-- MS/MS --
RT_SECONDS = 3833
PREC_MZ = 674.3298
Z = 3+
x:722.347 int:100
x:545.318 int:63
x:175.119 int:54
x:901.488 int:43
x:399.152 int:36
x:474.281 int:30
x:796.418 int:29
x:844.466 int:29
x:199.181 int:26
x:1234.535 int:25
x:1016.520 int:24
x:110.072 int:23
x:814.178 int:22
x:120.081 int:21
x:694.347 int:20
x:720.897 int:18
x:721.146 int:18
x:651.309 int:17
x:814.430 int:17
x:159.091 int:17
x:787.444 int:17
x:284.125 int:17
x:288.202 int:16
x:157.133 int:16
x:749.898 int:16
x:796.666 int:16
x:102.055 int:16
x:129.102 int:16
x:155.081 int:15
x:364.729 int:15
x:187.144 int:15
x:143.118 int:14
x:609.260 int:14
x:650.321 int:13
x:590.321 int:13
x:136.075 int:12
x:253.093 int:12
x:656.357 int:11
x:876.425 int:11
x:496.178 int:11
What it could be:
1. LLDHDGAPGEDGGIEAWLR, 99%
PTMs: none
Elemental formula: C88H133N25O30
Theoretical neutral mass: 2019.9650 Da
Precursor error: +1.3 ppm
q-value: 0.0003
Neutral mass: 2019.968 Da
Ions assigned:
- 175.119: y1 +R
- 288.202: y2 +L
- 474.281: y3 +W
- 545.318: y4 +A
- 787.444: y6 +IE
- 844.466: y7 +G
- 901.488: y8 +G
- 1016.520: y9 +D
- 650.321: y12^2+ +PGE
- 651.309: b6
- 722.347: b7 +A
- 876.425: b9 +PG
- 1234.535: b13
- 656.357: y5-H2O
- 199.181: a2
- 694.347: a7
- 155.081: int(PG)
- 253.093: int(DH)
- 284.125: int(PGE)
- 399.152: int(PGED)
- 102.055: imm(E)
- 110.072: imm(H)
- 159.091: imm(W)

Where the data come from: The digest was prepared with trypsin.